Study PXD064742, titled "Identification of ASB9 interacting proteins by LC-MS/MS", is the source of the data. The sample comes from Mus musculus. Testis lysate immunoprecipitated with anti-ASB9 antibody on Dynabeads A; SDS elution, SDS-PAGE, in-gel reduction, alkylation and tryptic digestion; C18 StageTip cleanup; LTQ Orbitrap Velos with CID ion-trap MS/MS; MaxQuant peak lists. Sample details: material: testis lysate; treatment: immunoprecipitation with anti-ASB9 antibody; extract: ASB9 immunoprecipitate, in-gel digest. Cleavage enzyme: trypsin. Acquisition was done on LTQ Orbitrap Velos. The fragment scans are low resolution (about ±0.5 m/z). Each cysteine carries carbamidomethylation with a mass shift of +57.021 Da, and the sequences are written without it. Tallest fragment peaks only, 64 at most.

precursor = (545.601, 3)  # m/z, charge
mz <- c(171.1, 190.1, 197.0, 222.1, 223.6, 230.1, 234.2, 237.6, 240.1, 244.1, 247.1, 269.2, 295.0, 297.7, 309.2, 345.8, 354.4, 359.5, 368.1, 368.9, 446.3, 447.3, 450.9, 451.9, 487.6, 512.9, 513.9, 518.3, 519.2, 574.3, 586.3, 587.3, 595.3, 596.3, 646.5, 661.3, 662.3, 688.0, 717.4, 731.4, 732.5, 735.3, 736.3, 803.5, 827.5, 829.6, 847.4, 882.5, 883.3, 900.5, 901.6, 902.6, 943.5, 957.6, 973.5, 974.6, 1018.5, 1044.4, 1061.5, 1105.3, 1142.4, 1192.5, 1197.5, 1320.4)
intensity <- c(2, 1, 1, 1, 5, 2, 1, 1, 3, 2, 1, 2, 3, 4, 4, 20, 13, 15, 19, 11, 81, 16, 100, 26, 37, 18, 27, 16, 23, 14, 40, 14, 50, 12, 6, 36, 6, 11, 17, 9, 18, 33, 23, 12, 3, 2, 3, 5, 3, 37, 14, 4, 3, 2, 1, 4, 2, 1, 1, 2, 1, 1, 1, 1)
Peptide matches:
1. PTSHNPTPAASQPSSR (90%)
Chemical formula: C67H107N23O25 | Calculated mass: 1633.7808 Da | Explained intensity: 67% | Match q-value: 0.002 | Source protein: Alpha-N-acetylgalactosaminide alpha-2,6-sialyltransferase 2 (St6galnac2, C0J8I2) | Organism: Mus musculus | Precursor neutral mass: 1633.781 Da | Stretches of unproven order: P1-T7, P13-R16
Marked peaks: 223.6 (y(4)(2+)), 368.1 (b(7)(2+)), 446.3 (y(4)), 447.3 (y(4) iso1), 450.9 (y(9)(2+)), 487.6 (b(10)(2+)), 519.2 (b(5)-H2O), 574.3 (y(5)), 586.3 (b(12)-H2O(2+)), 595.3 (b(12)(2+)), 661.3 (y(6)), 662.3 (y(6) iso1), 717.4 (b(7)-H2O), 732.5 (y(7)), 735.3 (b(7)), 803.5 (y(8)), 882.5 (y(9)-H2O), 883.3 (y(9)-H2O iso1), 900.5 (y(9)), 901.6 (y(9) iso1), 974.6 (b(10)), 1061.5 (b(11))